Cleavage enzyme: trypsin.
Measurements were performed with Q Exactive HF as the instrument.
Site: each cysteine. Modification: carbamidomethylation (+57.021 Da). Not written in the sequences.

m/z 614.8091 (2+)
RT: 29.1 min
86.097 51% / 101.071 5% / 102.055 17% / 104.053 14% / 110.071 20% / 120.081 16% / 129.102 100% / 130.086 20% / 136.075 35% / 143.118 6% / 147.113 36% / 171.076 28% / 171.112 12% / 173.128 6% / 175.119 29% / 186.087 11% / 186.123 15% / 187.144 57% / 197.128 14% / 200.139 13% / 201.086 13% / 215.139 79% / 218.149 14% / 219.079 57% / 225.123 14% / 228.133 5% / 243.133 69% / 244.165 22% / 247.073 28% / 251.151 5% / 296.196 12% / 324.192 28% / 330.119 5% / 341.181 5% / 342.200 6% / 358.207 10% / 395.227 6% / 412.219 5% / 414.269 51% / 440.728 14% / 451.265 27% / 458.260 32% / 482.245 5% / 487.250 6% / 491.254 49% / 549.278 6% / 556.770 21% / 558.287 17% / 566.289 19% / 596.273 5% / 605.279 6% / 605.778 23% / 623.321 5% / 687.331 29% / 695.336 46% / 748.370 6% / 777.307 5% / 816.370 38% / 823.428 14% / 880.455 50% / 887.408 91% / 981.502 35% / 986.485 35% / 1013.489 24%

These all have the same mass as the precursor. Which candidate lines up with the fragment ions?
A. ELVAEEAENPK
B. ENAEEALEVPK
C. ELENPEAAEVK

Answer: A

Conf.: confident
Ion assignments: 86.10 -> L/I immonium | 102.06 -> a1 | 129.10 -> y1-H2O | 130.09 -> y1-NH3 | 147.11 -> y1 | 215.14 -> a2 | 225.12 -> b2-H2O | 243.13 -> b2 | 244.17 -> y2 | 324.19 -> b3-H2O | 341.18 -> y3-NH3 | 342.20 -> b3 | 358.21 -> y3 | 395.23 -> b4-H2O | 487.25 -> y4 | 558.29 -> y5 | 687.33 -> y6 | 816.37 -> y7 | 887.41 -> y8 | 986.49 -> y9
Apparently also in the isolation window: DMTGKEDLYR (2+, m/z 614.29): 175.12 -> y1 | 247.07 -> b2 | 451.27 -> y3 | 566.29 -> y4 | 695.34 -> y5 | 777.31 -> b7 | 823.43 -> y6 | 880.46 -> y7 | 981.50 -> y8